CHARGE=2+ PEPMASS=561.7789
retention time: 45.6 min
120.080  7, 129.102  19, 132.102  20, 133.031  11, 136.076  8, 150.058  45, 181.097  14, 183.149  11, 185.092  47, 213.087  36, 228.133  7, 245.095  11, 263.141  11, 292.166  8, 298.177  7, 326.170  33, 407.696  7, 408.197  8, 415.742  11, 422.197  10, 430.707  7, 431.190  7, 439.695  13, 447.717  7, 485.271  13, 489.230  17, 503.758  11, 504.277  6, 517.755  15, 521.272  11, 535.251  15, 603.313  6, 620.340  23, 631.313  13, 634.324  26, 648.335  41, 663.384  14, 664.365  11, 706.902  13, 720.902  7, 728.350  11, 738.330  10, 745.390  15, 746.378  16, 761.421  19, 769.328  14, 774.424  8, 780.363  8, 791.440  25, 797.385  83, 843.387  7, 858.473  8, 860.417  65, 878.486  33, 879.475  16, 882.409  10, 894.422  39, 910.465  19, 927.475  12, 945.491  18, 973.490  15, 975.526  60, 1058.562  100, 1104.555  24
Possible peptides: {"DPLYKENIM": "uncertain, 50%", "DPIYKENIM": "uncertain, 50%"}
Precursor neutral mass: 1121.543 Da
Fragment annotation for the leading candidate: 136.076: Y immonium | 150.058: y1 | 185.092: a2 | 213.087: b2 | 263.141: y2 | 298.177: a3 | 326.170: b3 | 422.197: b7-NH3++ | 430.707: b7++ | 485.271: int. KENI | 489.230: b4 | 535.251: int. YKEN | 634.324: y5 | 728.350: b6-H2O | 745.390: int. PLYKEN | 746.378: b6 | 780.363: y6-NH3 | 797.385: y6 | 843.387: b7-NH3 | 860.417: b7 | 910.465: y7 | 973.490: b8

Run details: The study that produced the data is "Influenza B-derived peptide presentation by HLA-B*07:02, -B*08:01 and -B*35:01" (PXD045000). The analysed material came from Homo sapiens. Sample details: strain: C1R.B*07:02; material: B-lymphoblastoid cells; genotype: transfected with HLA-B*07:02; treatment: uninfected; extract: HLA class I peptides immunopurified with W6/32 antibody; fraction: pool 5. The spectra come from peptides that were not subjected to protease digestion. The instrument in this experiment was Q Exactive.